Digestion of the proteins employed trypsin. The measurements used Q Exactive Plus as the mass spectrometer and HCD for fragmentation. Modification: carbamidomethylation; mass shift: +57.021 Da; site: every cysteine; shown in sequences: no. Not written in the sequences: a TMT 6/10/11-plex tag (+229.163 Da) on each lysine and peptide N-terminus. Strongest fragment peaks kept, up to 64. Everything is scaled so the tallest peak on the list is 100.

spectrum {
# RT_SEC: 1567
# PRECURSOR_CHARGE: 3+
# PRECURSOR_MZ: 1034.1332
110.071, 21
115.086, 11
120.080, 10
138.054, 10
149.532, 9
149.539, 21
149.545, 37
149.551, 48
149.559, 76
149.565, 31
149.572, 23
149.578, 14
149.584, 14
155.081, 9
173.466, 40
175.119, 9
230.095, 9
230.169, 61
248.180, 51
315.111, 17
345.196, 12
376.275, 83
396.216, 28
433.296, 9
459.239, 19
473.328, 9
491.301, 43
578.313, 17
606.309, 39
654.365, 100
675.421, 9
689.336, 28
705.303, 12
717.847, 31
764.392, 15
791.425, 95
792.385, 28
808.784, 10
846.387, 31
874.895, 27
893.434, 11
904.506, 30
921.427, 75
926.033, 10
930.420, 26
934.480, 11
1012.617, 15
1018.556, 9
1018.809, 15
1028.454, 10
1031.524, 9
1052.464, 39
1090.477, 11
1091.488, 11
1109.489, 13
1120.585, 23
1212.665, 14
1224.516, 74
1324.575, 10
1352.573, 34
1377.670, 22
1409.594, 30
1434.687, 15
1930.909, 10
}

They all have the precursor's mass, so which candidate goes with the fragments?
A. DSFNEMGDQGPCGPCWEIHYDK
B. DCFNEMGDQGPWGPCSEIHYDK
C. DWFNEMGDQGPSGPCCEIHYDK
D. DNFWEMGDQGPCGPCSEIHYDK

Which one? D, DNFWEMGDQGPCGPCSEIHYDK. Ion types: b and y; matched: 7 for A, 12 for B, 17 for C and 24 for D.

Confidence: 0.90
Labelled peaks:
y1: 376.275
y2: 491.301
y3: 654.365
y4: 791.425
y4^2: 396.216
y5: 904.506
y7: 1120.585
y9: 1377.670
y9^2: 689.336
y10: 1434.687
y10^2: 717.847
y12^2: 846.387
y13^2: 874.895
y17^2: 1090.477
b1: 345.196
b2: 459.239
b3: 606.309
b4: 792.385
b5: 921.427
b6: 1052.464
b7: 1109.489
b8: 1224.516
b9: 1352.573
b10: 1409.594
y14-NH3^2: 930.420
b7-H2O: 1091.488
a3: 578.313
a4: 764.392
a5: 893.434
a9: 1324.575
p-NH3^3: 1028.454
internal GP: 155.081
internal GPC: 315.111
immonium H: 110.071
immonium F: 120.080
cleaved tag: 230.169